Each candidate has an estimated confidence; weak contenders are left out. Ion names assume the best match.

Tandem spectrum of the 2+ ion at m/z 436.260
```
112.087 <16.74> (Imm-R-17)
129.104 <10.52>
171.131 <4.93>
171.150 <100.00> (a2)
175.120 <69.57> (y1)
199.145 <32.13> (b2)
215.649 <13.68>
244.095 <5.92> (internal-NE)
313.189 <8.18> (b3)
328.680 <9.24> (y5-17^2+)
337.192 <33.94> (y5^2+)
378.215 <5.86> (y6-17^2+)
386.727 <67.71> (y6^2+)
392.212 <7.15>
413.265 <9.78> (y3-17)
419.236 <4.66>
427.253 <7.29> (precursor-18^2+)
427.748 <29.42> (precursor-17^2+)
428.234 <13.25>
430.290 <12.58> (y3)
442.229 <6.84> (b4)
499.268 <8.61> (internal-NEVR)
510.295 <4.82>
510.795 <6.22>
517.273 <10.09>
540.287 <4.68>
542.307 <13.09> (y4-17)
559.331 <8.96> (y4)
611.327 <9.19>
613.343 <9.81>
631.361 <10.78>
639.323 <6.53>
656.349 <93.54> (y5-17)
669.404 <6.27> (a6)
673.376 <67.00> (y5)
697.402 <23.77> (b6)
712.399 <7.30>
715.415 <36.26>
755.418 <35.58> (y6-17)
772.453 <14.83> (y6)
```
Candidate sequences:
* VVNEVRR | 98%
PTMs: none
Elemental formula: C36H66N14O11
Observed mass: 870.505 Da
Cleavage: one end was not made by the enzyme
Stretches of unproven order: V5-R6

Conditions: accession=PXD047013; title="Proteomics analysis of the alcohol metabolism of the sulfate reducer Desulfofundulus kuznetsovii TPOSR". organism=Desulfofundulus sp. TPOSR. Sample details: strain: TPOSR (DSM 110707); genome: GCF_011393055.1; material: cells; treatment: lactate (20 mM) as electron donor; time: mid-exponential phase. Proteins were proteolysed with trypsin. Data were collected with HCD fragmentation on Orbitrap Exploris 480.